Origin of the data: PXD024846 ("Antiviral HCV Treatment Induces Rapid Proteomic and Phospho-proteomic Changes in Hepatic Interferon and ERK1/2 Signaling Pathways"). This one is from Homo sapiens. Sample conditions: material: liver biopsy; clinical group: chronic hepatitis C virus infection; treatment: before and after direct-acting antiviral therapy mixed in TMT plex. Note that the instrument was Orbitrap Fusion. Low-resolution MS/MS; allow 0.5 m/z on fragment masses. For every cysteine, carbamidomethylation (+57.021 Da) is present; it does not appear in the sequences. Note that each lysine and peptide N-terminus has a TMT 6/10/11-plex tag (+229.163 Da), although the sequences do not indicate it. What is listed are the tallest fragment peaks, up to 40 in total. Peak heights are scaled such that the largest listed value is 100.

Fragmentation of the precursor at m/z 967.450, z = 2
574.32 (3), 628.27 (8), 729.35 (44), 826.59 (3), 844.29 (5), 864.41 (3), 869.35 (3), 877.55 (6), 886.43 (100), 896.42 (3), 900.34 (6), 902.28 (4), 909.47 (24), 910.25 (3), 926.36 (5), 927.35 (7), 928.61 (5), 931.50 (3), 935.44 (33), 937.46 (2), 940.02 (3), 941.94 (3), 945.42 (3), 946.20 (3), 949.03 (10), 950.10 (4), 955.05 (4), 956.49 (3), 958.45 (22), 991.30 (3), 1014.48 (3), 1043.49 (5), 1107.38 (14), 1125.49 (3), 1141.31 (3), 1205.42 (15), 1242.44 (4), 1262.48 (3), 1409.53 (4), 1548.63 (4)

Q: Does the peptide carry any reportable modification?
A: Yes, modified as follows: phosphorylation on S2 and oxidation on M5.

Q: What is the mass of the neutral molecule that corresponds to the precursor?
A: 1932.885 Da; that is (m/z − 1.00728) times 2.

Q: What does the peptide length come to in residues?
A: Length: 14 residues.

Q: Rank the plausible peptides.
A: QS[Phospho]FTM[Oxidation]VADTPENLR (95%)

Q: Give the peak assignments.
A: 628.27 (y5) | 729.35 (y6) | 844.29 (y7) | 1014.48 (y9) | 1262.48 (y11) | 1409.53 (y12) | 1205.42 (b8) | 574.32 (b3-98) | 902.28 (b5-18) | 1107.38 (b8-98) | 1548.63 (b12-98) | 991.30 (a6) | 958.45 (precursor-18(2+))